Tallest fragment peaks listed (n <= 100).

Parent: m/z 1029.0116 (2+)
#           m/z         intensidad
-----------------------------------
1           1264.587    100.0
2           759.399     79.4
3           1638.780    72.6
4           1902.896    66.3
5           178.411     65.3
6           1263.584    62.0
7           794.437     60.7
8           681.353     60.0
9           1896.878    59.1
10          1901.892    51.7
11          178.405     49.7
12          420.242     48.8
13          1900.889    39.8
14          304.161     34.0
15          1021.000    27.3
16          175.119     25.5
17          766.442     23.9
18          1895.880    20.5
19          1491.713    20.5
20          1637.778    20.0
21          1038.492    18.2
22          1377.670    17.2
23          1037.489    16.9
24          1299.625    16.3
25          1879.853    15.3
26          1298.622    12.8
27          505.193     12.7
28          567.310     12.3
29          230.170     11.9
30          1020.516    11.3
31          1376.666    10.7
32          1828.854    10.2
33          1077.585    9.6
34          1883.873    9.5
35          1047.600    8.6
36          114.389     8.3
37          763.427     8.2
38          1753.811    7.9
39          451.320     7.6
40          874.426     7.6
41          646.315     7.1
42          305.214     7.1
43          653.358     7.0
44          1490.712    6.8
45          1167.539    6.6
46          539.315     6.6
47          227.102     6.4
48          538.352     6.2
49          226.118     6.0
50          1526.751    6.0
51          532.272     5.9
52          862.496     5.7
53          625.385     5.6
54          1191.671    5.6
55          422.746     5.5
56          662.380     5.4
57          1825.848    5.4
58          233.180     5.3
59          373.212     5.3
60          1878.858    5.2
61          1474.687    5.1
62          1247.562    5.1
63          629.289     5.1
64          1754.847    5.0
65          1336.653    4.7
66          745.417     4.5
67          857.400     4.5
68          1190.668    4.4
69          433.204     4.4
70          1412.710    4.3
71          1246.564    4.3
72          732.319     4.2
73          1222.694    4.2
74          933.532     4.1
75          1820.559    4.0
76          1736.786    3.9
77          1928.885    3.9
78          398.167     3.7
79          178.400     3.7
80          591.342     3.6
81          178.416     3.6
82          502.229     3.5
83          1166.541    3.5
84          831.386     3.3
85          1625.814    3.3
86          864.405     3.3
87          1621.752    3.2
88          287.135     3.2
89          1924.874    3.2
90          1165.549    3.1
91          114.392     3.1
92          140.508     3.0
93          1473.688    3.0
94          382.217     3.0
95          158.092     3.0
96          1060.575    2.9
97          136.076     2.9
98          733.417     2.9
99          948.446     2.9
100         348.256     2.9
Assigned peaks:
136.076  imm. Y
158.092  y(1)-NH3+
175.119  y(1)+
287.135  y(2)-NH3+
304.161  y(2)+
305.214  whole tag
420.242  b(1)+
433.204  y(3)+
505.193  PEYD internal
532.272  y(4)+
539.315  a(2)+
567.310  b(2)+
629.289  y(5)-NH3+
646.315  y(5)+
653.358  a(3)+
681.353  b(3)+
732.319  PEYDLN internal
759.399  y(6)+
766.442  a(4)+
794.437  b(4)+
857.400  y(7)-NH3+
874.426  y(7)+
1037.489  y(8)+
1038.492  y(8)+ isotope
1166.541  y(9)+
1246.564  y(10)-NH3+
1247.562  y(10)-NH3+ isotope
1263.584  y(10)+
1298.622  b(8)+
1299.625  b(8)+ isotope
1376.666  y(11)+
1377.670  y(11)+ isotope
1473.688  y(12)-NH3+
1474.687  y(12)-NH3+ isotope
1490.712  y(12)+
1637.778  y(13)+
Putative peptide: [TMTpro]-DFNLPEYDLNVEER
Chance of being right: 99%
Competing matches: none found
Calculated mass: 2056.0074 Da
Bond coverage: 13 of 13
Source protein: Erbin (ERBIN, Q96RT1)
Species: Homo sapiens
Neutral mass: 2056.009 Da

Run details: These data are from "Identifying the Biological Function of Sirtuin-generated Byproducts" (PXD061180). This one is from Homo sapiens. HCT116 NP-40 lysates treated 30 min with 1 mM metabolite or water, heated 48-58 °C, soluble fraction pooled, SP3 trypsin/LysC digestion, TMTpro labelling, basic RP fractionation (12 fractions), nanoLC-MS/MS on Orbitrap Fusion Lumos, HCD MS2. Experimental condition: strain: HCT116; material: cell lysate; extract: soluble fraction after 48-58 °C heat gradient; multiplexed treatments: water control, O-acetyl-ADP-ribose, ADP-ribose, nicotinamide, NAD, AMP (1 mM each). enzyme=trypsin. The fragmentation method was HCD, and the measurements were made on Orbitrap Fusion Lumos.